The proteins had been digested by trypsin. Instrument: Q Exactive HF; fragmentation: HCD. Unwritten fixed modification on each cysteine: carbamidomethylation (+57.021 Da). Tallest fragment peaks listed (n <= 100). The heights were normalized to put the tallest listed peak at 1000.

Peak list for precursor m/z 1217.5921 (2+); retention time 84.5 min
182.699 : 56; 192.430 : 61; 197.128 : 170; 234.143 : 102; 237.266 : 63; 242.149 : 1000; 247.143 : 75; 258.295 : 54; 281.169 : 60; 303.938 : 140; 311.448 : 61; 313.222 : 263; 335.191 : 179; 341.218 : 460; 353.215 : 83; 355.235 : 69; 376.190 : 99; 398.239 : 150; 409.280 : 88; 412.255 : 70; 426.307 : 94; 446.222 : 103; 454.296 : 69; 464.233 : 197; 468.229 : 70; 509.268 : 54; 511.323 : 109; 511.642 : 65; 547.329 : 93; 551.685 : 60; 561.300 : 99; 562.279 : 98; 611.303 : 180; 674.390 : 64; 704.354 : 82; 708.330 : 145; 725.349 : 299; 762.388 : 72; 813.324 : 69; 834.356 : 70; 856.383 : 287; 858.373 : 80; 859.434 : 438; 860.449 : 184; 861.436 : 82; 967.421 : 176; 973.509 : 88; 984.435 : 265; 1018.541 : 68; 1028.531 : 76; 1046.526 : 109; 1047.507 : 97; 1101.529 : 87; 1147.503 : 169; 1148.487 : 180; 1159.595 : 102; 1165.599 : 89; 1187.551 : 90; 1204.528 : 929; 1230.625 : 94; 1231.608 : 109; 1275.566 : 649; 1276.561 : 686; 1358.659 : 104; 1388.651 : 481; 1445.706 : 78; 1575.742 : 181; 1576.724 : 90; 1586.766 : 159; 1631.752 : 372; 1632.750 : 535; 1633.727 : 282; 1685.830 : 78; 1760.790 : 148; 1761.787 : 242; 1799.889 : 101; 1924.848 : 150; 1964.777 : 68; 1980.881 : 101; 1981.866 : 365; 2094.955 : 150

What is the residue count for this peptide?
Length: 22 residues.

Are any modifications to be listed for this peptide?
No modification to report.

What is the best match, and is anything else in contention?
GALVLGYEGWLAGYQMNFETSK [near certain]

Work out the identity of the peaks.
m/z 234.143: y2
m/z 242.149: b3
m/z 313.222: a4
m/z 335.191: y3
m/z 341.218: b4
m/z 426.307: a5
m/z 446.222: y4-H2O
m/z 454.296: b5
m/z 464.233: y4
m/z 511.323: b6
m/z 611.303: y5
m/z 674.390: b7
m/z 725.349: y6
m/z 856.383: y7
m/z 860.449: b9
m/z 967.421: y8-NH3
m/z 984.435: y8
m/z 1028.531: b10-H2O
m/z 1046.526: b10
m/z 1147.503: y9
m/z 1159.595: b11
m/z 1204.528: y10
m/z 1275.566: y11
m/z 1276.561: y11 M+1
m/z 1388.651: y12
m/z 1631.752: y14
m/z 1632.750: y14 M+1
m/z 1760.790: y15
m/z 1761.787: y15 M+1
m/z 1980.881: y17

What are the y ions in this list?
y2, y3, y4, y5, y6, y7, y8, y9, y10, y11, y12, y14, y15 and y17.

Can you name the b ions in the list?
b3, b4, b5, b6, b7, b9, b10 and b11.

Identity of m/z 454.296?
m/z 454.296: b5, the first 5 residues (GALVL), charge 1+.